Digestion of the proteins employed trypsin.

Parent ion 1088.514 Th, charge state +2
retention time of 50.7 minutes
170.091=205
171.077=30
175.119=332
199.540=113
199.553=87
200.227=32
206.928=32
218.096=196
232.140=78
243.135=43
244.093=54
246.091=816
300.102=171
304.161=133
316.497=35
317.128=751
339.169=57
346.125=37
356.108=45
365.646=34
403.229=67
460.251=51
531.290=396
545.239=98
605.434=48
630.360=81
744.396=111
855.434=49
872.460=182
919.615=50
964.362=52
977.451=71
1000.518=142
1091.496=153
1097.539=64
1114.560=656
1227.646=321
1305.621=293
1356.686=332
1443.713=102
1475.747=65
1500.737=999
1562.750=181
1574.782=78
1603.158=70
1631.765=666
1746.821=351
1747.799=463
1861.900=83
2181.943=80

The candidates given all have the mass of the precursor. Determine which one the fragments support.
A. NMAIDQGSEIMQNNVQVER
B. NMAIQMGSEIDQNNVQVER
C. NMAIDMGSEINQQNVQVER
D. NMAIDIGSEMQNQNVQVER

C, peptide NMAIDMGSEINQQNVQVER. How many b and y ions does each candidate match? 11 for A, 9 for B, 17 for C and 13 for D.

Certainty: near certain, 99%
Assignments: 175.12: y1 +R, 304.16: y2 +E, 403.23: y3 +V, 531.29: y4 +Q, 630.36: y5 +V, 744.40: y6 +N, 872.46: y7 +Q, 1000.52: y8 +Q, 1114.56: y9 +N, 1227.65: y10 +I, 1356.69: y11 +E, 1443.71: y12 +S, 1500.74: y13 +G, 1746.82: y15 +DM, 246.09: b2 +NM, 317.13: b3 +A, 545.24: b5 +ID, 855.43: y7-17, 1097.54: y9-17, 300.10: b3-17, 218.10: a2, 243.14: internal EI